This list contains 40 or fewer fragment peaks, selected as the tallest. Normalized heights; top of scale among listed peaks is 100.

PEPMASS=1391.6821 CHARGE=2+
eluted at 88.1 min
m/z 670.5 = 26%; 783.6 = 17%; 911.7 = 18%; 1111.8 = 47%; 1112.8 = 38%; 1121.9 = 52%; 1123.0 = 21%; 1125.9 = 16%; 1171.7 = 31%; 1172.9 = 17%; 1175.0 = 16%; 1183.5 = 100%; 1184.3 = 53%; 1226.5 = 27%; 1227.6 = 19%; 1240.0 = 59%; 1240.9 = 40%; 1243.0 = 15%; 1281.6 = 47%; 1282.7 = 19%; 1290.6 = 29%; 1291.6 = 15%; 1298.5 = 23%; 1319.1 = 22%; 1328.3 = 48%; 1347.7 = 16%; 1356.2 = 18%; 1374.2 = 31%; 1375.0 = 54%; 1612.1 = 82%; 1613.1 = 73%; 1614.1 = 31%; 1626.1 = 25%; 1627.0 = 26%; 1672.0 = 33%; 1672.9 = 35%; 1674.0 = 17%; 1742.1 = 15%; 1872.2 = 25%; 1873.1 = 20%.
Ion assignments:
y6: 670.5
y7 +I: 783.6
y8 +Q: 911.7
y10 +TV: 1111.8
y14: 1612.1
y19(2+): 1121.9
y21(2+) +LE: 1243.0
b10: 1171.7
b14: 1672.0
b16 +TV: 1872.2
b19(2+) +QIH: 1125.9
b20(2+) +D: 1183.5
b21(2+) +I: 1240.0
b22(2+) +T: 1290.6
b23(2+) +G: 1319.1
y10 13C: 1112.8
b10 13C: 1172.9
y14 13C: 1613.1
b14 13C: 1672.9
b16 13C: 1873.1
Shortlist:
  VAQLEAQC[Propionamide]QEPC[Carbamidomethyl]KDTVQIHDITGK	0.65
  something unlisted	0.35
Precursor neutral mass: 2781.350 Da

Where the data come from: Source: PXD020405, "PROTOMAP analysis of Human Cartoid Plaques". This one is from Homo sapiens. The sample: material: carotid atherosclerotic plaque tissue; clinical group: carotid atherosclerosis; method: SDS-PAGE in-gel tryptic digest, label-free LC-MS/MS; fraction: gel band 6. Cleaved with trypsin. Fragmentation | CID. Fragment masses are of low resolution, good to about 0.5 m/z.